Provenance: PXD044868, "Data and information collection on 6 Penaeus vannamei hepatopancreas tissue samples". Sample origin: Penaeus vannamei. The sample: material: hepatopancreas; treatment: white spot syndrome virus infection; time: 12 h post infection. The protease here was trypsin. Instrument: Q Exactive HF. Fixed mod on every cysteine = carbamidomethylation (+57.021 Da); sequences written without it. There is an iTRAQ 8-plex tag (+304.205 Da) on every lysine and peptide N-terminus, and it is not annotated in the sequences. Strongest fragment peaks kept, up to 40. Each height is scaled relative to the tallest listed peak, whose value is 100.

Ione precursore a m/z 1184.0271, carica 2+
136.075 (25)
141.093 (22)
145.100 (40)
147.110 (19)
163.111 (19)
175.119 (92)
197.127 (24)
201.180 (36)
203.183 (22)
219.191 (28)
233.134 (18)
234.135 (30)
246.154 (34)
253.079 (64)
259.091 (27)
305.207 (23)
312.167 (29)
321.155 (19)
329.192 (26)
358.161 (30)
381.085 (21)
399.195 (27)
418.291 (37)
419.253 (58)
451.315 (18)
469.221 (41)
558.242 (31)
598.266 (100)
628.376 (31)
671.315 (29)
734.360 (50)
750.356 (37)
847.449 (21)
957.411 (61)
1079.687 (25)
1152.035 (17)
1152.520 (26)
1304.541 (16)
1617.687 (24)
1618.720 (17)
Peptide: NAEDLAEM(+15.99)TDMLDEMYR
Confidence: high, 90%
Elemental formula: C90[13C]7H155N24[15N]O37S3
Calculated monoisotopic mass: 2366.0383 Da
Precursor error: +0.6 ppm
Explained intensity: 38%
Bond coverage: 7 of 16
From protein: Laminin subunit beta-1 (C7M84_007646, A0A423TBN1)
Residues whose order the peaks leave open: A2-D4, A6-D10, M11-D13, M15-Y16
Identified fragments:
136.075 (25) (immonium Y)
141.093 (22) (n/a)
145.100 (40) (n/a)
147.110 (19) (n/a)
163.111 (19) (n/a)
175.119 (92) (y1)
197.127 (24) (n/a)
201.180 (36) (n/a)
203.183 (22) (n/a)
219.191 (28) (n/a)
233.134 (18) (n/a)
234.135 (30) (n/a)
246.154 (34) (n/a)
253.079 (64) (n/a)
259.091 (27) (n/a)
305.207 (23) (n/a)
312.167 (29) (n/a)
321.155 (19) (y2-NH3)
329.192 (26) (n/a)
358.161 (30) (internal-EDL)
381.085 (21) (n/a)
399.195 (27) (n/a)
418.291 (37) (n/a)
419.253 (58) (b1)
451.315 (18) (n/a)
469.221 (41) (y3)
558.242 (31) (n/a)
598.266 (100) (y4)
628.376 (31) (n/a)
671.315 (29) (n/a)
734.360 (50) (b4)
750.356 (37) (n/a)
847.449 (21) (b5)
957.411 (61) (y7)
1079.687 (25) (n/a)
1152.035 (17) (n/a)
1152.520 (26) (n/a)
1304.541 (16) (n/a)
1617.687 (24) (n/a)
1618.720 (17) (n/a)